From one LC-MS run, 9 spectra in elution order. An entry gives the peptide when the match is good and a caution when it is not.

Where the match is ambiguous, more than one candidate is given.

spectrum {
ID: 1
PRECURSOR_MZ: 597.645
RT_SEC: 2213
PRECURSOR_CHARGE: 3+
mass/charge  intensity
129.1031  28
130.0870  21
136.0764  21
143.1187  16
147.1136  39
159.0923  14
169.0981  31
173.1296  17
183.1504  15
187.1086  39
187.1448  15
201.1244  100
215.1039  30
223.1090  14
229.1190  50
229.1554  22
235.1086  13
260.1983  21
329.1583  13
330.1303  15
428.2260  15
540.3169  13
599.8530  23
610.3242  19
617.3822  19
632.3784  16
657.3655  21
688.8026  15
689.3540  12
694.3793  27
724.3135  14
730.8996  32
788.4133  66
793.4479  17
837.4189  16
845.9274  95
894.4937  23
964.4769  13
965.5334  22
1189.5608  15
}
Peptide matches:
- VDDFDALRDIQNQLK at M+1 (99%)
Bonds covered: 7 of 14
Taxon: Equus caballus
Fragment matches: 129.1031 -> y1-18, 130.0870 -> y1-17, 147.1136 -> y1, 187.1086 -> a2, 201.1244 -> int(DI-28), 215.1039 -> b2, 229.1190 -> int(DI), 260.1983 -> y2, 330.1303 -> b3, 599.8530 -> y10^2, 657.3655 -> y11^2, 730.8996 -> y12^2, 788.4133 -> y13^2, 837.4189 -> y14-17^2, 845.9274 -> y14^2

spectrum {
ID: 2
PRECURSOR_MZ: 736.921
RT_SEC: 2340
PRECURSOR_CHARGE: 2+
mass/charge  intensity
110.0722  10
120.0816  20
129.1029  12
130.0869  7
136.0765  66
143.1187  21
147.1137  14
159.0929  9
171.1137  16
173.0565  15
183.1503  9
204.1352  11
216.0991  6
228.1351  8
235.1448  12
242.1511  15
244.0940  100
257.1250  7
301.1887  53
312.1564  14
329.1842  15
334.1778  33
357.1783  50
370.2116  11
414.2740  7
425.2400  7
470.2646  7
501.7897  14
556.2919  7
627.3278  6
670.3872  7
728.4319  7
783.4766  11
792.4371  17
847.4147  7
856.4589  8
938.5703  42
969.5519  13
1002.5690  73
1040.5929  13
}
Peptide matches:
- DGALLPIGTQM(ox)LVK at M+1 (90%)
Bonds covered: 6 of 13
Fragment matches: 129.1029 -> y1-18, 130.0869 -> y1-17, 147.1137 -> y1, 173.0565 -> b2, 216.0991 -> a3, 242.1511 -> int(GAL), 244.0940 -> b3, 329.1842 -> a4, 357.1783 -> b4, 470.2646 -> b5, 501.7897 -> y9^2, 670.3872 -> y13-17^2, 728.4319 -> y7-64, 792.4371 -> y7, 938.5703 -> y9-64, 1002.5690 -> y9

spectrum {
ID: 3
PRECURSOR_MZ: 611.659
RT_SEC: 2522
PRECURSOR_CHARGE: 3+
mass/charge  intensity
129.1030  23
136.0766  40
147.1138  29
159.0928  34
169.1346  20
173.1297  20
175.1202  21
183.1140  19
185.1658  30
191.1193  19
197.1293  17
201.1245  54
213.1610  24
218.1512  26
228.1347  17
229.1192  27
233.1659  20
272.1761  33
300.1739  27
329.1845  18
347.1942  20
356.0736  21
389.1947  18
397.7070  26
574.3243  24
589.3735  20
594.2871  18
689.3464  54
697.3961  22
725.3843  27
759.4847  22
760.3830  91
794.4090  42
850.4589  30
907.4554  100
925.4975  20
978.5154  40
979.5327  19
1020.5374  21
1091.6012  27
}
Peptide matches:
- TPGELNLSLFADNLEAK at M+1 (99%)
Bonds covered: 9 of 16
Taxon: Equus caballus
Fragment matches: 129.1030 -> y1-18, 147.1138 -> y1, 201.1245 -> y2-17, 218.1512 -> y2, 228.1347 -> a3, 329.1845 -> y3-18, 347.1942 -> y3, 574.3243 -> y5, 594.2871 -> b6-18, 689.3464 -> y6, 725.3843 -> b7, 760.3830 -> y7, 794.4090 -> b8-18, 907.4554 -> y8, 925.4975 -> b9, 1020.5374 -> y9

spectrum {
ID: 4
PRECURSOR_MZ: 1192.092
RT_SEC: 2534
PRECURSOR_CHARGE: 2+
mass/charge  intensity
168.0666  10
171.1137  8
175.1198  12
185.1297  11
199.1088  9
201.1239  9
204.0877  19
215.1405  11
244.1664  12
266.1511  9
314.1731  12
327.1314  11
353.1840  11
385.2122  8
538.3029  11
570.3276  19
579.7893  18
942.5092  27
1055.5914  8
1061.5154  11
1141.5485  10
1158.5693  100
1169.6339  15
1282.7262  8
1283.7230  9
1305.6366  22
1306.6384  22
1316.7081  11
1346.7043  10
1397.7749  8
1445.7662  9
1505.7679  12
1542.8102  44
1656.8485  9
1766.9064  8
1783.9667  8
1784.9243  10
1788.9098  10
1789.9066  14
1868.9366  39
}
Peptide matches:
- ALEAEPDNPEFNIGYAITVYR at M+1 (99%)
Bonds covered: 13 of 20
Fragment matches: 175.1198 -> y1, 185.1297 -> b2, 314.1731 -> b3, 327.1314 -> int(PDN), 385.2122 -> b4, 538.3029 -> y4, 942.5092 -> y8, 1055.5914 -> y9, 1169.6339 -> y10, 1316.7081 -> y11, 1445.7662 -> y12, 1542.8102 -> y13, 1656.8485 -> y14, 1868.9366 -> y16

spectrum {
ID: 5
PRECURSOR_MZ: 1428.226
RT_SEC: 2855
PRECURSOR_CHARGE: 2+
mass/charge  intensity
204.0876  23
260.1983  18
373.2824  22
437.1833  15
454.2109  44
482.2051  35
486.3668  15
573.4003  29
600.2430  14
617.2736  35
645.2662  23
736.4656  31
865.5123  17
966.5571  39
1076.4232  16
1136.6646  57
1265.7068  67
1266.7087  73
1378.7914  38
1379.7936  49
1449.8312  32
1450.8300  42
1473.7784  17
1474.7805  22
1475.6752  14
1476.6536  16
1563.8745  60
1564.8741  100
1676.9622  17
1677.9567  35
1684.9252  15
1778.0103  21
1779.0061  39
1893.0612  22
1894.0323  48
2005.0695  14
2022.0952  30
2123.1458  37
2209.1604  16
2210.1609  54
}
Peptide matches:
- YGGGFYSTQDTINAIEGLTEYSLLIK at M+2 (85%)
- YGGGFYSTQDTIN(deam)AIEGLTEYSLLIK at M+1 (5%)
- YGGGFYSTQ(deam)DTINAIEGLTEYSLLIK at M+1 (5%)
Bonds covered: 16 of 25
Taxon: Equus caballus
Fragment matches, taking the likeliest candidate: 260.1983 -> y2, 373.2824 -> y3, 454.2109 -> a5, 482.2051 -> b5, 486.3668 -> y4, 573.4003 -> y5, 617.2736 -> a6, 645.2662 -> b6, 736.4656 -> y6, 865.5123 -> y7, 966.5571 -> y8, 1136.6646 -> y10, 1265.7068 -> y11, 1266.7087 -> y11+i, 1378.7914 -> y12, 1379.7936 -> y12+i, 1449.8312 -> y13, 1450.8300 -> y13+i, 1563.8745 -> y14, 1564.8741 -> y14+i, 1676.9622 -> y15, 1677.9567 -> y15+i, 1778.0103 -> y16, 1779.0061 -> y16+i, 2209.1604 -> y20, 2210.1609 -> y20+i

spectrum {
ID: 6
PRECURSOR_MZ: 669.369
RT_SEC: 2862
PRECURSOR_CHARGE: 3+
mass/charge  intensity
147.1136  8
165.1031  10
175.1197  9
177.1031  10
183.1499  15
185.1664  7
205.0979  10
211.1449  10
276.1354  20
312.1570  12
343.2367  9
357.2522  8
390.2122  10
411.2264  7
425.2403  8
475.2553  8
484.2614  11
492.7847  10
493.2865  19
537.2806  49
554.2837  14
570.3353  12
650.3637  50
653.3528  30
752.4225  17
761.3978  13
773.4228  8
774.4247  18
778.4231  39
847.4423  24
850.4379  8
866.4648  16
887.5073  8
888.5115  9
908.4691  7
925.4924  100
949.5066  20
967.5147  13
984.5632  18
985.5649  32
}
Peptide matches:
- VPDVLEVNTIFQIFNTR at M+1 (99%)
Bonds covered: 12 of 16
Taxon: Equus caballus
Fragment matches: 175.1197 -> y1, 276.1354 -> int(FQ), 312.1570 -> b3, 390.2122 -> y3, 411.2264 -> b4, 425.2403 -> int(PDVL), 537.2806 -> y4, 554.2837 -> int(PDVLE), 650.3637 -> y5, 653.3528 -> b6, 752.4225 -> b7, 761.3978 -> y6-17, 778.4231 -> y6, 866.4648 -> b8, 908.4691 -> y7-17, 925.4924 -> y7, 949.5066 -> b9-18, 967.5147 -> b9

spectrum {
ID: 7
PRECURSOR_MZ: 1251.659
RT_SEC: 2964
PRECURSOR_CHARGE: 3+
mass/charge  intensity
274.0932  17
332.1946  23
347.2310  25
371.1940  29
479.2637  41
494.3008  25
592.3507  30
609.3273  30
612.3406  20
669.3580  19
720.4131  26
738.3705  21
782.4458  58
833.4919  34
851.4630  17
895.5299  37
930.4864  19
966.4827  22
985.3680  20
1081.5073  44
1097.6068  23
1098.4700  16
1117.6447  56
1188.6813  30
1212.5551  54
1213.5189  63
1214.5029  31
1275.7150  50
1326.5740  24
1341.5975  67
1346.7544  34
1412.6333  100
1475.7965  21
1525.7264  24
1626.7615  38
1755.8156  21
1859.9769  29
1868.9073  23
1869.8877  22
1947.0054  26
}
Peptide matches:
- LEQLQGIITATSANTELVLETLAEMDDLEDFLSK at M+2 (80%)
- LEQLQGIITATSAN(deam)TELVLETLAEMDDLEDFLSK at M+1 (10%)
Taxon: Equus caballus
Fragment matches, taking the likeliest candidate: 347.2310 -> y3, 371.1940 -> b3, 494.3008 -> y4, 609.3273 -> y5, 612.3406 -> b5, 669.3580 -> b6, 738.3705 -> y6, 782.4458 -> b7, 851.4630 -> y7, 895.5299 -> b8, 966.4827 -> y8, 1081.5073 -> y9, 1212.5551 -> y10, 1341.5975 -> y11, 1412.6333 -> y12, 1525.7264 -> y13, 1626.7615 -> y14, 1755.8156 -> y15, 1868.9073 -> y16

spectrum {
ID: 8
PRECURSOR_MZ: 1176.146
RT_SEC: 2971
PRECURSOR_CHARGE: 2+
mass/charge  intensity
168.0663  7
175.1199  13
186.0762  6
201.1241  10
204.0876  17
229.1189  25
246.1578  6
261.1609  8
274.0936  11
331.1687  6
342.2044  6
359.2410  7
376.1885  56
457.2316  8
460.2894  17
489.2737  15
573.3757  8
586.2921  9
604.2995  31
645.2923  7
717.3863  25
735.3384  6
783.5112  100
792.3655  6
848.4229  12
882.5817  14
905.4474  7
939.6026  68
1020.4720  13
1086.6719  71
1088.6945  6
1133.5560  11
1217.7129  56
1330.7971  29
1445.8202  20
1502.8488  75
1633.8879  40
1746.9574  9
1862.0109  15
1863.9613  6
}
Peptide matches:
- DLFLDLMGDLMFGVPIITLAR at M+1 (99%)
Bonds covered: 18 of 20
Taxon: Equus caballus
Fragment matches: 175.1199 -> y1, 201.1241 -> a2, 229.1189 -> b2, 246.1578 -> y2, 261.1609 -> int(LF), 342.2044 -> int(LDL), 359.2410 -> y3, 376.1885 -> b3, 460.2894 -> y4, 489.2737 -> b4, 573.3757 -> y5, 586.2921 -> b5-18, 604.2995 -> b5, 717.3863 -> b6, 783.5112 -> y7, 848.4229 -> b7, 882.5817 -> y8, 905.4474 -> b8, 939.6026 -> y9, 1020.4720 -> b9, 1086.6719 -> y10, 1133.5560 -> b10, 1217.7129 -> y11, 1330.7971 -> y12, 1445.8202 -> y13, 1502.8488 -> y14, 1633.8879 -> y15, 1746.9574 -> y16, 1862.0109 -> y17

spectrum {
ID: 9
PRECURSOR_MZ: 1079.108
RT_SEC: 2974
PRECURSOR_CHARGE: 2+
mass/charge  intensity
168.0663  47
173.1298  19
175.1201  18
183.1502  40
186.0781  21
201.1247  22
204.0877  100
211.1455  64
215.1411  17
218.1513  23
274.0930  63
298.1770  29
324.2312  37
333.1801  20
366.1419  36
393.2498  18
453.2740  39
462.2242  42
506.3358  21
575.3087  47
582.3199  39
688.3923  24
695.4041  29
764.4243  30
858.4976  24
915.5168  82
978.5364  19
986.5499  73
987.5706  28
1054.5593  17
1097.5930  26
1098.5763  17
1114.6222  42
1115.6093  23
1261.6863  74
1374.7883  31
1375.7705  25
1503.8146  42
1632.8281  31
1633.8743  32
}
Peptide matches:
- SLPLLEELFQAGGLIIEDAK at M+1 (99%)
Bonds covered: 15 of 19
Taxon: Equus caballus
Fragment matches: 173.1298 -> a2, 183.1502 -> int(LP-28), 201.1247 -> b2, 211.1455 -> int(LP), 218.1513 -> y2, 298.1770 -> b3, 324.2312 -> int(LPL), 333.1801 -> y3, 393.2498 -> b4-18, 453.2740 -> int(PLLE), 462.2242 -> y4, 506.3358 -> b5-18, 575.3087 -> y5, 582.3199 -> int(PLLEE), 688.3923 -> y6, 695.4041 -> int(PLLEEL), 764.4243 -> b7-18, 858.4976 -> y8, 915.5168 -> y9, 978.5364 -> y18^2, 986.5499 -> y10, 1097.5930 -> y11-17, 1114.6222 -> y11, 1261.6863 -> y12, 1374.7883 -> y13, 1503.8146 -> y14, 1632.8281 -> y15

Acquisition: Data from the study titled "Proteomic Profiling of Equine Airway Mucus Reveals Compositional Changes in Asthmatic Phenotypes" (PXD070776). The origin of the sample is Equus caballus. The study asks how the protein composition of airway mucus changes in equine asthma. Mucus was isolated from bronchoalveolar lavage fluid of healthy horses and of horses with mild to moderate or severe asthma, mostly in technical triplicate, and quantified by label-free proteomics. Sample conditions: material: airway mucus from bronchoalveolar lavage fluid; extract: Alcian Blue precipitated mucus pellet, FASP tryptic digest. Peptides were produced with trypsin as the protease. Data were collected with HCD fragmentation on Q Exactive HF.